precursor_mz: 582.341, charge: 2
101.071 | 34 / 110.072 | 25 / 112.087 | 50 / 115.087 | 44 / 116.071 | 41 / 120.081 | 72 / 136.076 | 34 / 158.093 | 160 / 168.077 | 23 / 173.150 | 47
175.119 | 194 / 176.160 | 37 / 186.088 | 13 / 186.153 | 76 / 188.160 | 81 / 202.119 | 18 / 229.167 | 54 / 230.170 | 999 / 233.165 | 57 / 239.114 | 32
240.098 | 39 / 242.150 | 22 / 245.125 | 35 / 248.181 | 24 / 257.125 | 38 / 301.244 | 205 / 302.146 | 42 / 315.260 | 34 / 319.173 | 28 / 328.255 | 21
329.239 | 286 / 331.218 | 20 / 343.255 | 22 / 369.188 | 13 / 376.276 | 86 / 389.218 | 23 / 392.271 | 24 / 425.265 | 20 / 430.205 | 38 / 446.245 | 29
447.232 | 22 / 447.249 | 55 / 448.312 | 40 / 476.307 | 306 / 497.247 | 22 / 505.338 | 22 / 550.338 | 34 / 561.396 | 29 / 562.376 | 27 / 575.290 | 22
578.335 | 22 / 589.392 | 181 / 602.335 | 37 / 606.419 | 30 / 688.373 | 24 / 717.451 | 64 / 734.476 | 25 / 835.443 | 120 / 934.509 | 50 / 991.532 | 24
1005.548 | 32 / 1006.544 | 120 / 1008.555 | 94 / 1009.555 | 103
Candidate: [+229.1629]-VFIQQGSR [99%]
Intensity explained: 66% | Measured neutral mass: 1162.667 Da | Residues the ladder does not order: G6-S7
What each peak is:
230.17	tag ion
476.31	b2
329.24	b1
301.24	a1
175.12	y1
589.39	b3
158.09	y1-NH3
835.44	y7
120.08	immonium F
717.45	b4
112.09	immonium R-NH3
302.15	y3-NH3
448.31	a2
257.13	int(QQ)
430.21	y4-NH3
245.13	y2-NH3
101.07	immonium Q
561.40	a3
319.17	y3
688.37	y6
389.22	int(FIQ)
447.23	y4
575.29	y5
242.15	int(IQ)
186.09	int(QG)

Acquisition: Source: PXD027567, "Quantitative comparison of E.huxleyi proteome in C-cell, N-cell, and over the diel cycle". This sample is of Emiliania huxleyi origin. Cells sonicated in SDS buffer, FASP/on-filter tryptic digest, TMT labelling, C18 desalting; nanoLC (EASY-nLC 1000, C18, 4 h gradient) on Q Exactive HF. Proteins were subjected to digestion with trypsin. MS2 spectra: HCD, acquired on Q Exactive HF.